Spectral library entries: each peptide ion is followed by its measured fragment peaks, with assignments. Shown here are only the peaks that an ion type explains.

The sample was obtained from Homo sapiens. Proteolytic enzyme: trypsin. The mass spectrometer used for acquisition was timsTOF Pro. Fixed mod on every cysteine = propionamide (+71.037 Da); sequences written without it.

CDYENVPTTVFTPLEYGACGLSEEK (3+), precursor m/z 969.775
- (340.183, 45) (internal PLE)
- (405.197, 89) (y3)
- (492.230, 324) (y4)
- (564.254, 61) (y10^2+)
- (582.179, 50) (b4)
- (647.342, 73) (internal PTTVFT)
- (662.335, 224) (y6)
- (733.848, 622) (y13^2+)
- (767.297, 85) (a6)
- (777.285, 42) (b6-H2O)
- (778.269, 116) (b6-NH3)
- (784.379, 51) (y14^2+)
- (784.878, 77) (y14^2+ 13C)
- (795.297, 999) (b6)
- (836.381, 232) (y7)
- (907.415, 44) (y8)
- (963.780, 65) (precursor-H2O^3+)
- (964.441, 407) (y9)
- (1048.503, 45) (y19-NH3^2+)
- (1049.006, 82) (y19-NH3^2+ 13C)
- (1057.016, 165) (y19^2+)
- (1127.497, 125) (y10)
- (1175.500, 66) (b10-H2O)
- (1193.514, 104) (b10)
- (1194.521, 111) (b10 13C)
- (1256.544, 52) (y11)
- (1309.623, 40) (y23^2+)
- (1340.595, 59) (b11)
- (1441.625, 55) (b12)
- (1466.678, 231) (y13)
Conf.: 99%